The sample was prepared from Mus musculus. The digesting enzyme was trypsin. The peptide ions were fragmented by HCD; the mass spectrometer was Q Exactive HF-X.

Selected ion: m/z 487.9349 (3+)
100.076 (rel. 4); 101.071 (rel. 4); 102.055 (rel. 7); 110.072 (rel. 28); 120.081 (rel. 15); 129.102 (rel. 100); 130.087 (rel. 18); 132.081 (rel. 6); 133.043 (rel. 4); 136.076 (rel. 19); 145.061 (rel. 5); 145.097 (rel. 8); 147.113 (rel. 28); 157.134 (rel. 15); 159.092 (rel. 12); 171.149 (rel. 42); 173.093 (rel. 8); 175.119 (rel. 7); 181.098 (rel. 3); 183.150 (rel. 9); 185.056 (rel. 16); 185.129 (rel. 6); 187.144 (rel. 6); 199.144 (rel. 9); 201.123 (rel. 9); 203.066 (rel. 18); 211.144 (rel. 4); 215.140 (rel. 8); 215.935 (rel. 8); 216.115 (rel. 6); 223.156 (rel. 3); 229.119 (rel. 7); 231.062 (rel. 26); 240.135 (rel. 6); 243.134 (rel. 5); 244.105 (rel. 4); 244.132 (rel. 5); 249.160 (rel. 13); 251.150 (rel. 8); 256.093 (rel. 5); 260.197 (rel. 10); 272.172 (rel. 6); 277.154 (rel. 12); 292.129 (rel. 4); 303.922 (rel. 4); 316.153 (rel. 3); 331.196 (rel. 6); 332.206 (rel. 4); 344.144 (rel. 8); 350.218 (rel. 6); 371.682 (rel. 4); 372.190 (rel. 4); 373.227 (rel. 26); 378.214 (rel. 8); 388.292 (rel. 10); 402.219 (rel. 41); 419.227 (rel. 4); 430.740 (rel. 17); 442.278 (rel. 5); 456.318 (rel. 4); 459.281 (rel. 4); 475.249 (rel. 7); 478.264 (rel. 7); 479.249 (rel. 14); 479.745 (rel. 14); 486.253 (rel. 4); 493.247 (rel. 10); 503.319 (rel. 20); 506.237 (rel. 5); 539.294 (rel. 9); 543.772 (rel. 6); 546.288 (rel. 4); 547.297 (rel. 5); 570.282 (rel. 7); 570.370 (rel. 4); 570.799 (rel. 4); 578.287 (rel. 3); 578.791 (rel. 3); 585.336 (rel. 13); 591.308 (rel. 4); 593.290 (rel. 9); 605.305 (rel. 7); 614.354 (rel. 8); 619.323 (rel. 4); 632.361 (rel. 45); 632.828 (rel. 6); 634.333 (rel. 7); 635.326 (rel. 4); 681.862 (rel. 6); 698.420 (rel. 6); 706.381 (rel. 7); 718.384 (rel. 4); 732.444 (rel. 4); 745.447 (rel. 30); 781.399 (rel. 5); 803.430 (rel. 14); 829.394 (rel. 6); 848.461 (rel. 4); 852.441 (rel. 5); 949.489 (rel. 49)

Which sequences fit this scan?
1. VVGEKPAFSFQPR: confident, 99%

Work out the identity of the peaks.
175.119 is y_1, 272.172 is y_2, 547.297 is y_4, 634.333 is y_5, 781.399 is y_6, 852.441 is y_7, 949.489 is y_8, 475.249 is y_8^2+, 539.294 is y_9^2+, 681.862 is y_12^2+, 199.144 is b_2, 171.149 is a_2, 101.071 is imm. Q, 102.055 is imm. E, 120.081 is imm. F

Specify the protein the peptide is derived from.
Serine--tRNA ligase, mitochondrial (Sars2, Q9JJL8), residues 191 to 203.

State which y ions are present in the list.
y1, y2, y4, y5, y6, y7, y8, y9 and y12.

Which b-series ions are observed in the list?
b2.

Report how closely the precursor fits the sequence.
Theoretical m/z = 487.9331, thus error = +3.6 ppm.